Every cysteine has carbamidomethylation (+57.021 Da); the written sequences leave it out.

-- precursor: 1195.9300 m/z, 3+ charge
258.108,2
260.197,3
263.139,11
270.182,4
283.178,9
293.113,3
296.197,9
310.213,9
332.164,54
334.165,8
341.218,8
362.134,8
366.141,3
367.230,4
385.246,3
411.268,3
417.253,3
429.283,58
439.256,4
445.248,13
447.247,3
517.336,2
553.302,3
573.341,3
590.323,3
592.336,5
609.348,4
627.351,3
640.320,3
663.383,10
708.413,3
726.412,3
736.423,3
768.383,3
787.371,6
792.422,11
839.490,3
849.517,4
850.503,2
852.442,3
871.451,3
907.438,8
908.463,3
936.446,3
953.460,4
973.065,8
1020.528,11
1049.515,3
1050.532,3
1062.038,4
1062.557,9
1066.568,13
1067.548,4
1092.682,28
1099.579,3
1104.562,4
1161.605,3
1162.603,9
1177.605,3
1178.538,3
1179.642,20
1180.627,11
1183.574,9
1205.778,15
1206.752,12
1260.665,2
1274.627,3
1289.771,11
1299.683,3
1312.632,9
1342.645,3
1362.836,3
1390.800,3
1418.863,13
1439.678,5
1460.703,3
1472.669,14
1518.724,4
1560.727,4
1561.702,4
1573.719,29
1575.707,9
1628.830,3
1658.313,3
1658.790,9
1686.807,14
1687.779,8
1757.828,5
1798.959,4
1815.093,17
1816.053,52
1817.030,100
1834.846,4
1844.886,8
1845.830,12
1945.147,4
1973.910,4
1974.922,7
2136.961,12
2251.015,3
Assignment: GLVPVLEN(deam)SQGQLIYESAITCEYLDEAYPGKK
Posterior probability: 55%
Close rivals: GLVPVLENSQ(deam)GQLIYESAITCEYLDEAYPGKK (30%); GLVPVLENSQGQ(deam)LIYESAITCEYLDEAYPGKK (10%)
Too few site-determining ions to place the modification firmly.
Protein's organism: Homo sapiens | Neutral mass: 3584.768 Da
Matched peaks, assuming the first: 429.283 = y4, 1573.719 = y13, 1472.669 = y12, 1686.807 = y14, 2136.961 = y18, 792.422 = y7, 1020.528 = y9, 663.383 = y6, 283.178 = internal-PGK, 310.213 = internal-LVP, 1312.632 = y11, 296.197 = internal-VPV, 1658.790 = y29^2+, 907.438 = y8, 1844.886 = y16, 1974.922 = y17 isotope, 787.371 = y13^2+, 592.336 = y5, 1757.828 = y15, 1439.678 = y25^2+, 1973.910 = y17, 439.256 = internal-PVLE, 270.182 = b3, 367.230 = b4, 1560.727 = y27^2+, 411.268 = y4-H2O, 1274.627 = y22^2+

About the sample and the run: Sample species: Homo sapiens. MS/MS fragmentation: HCD.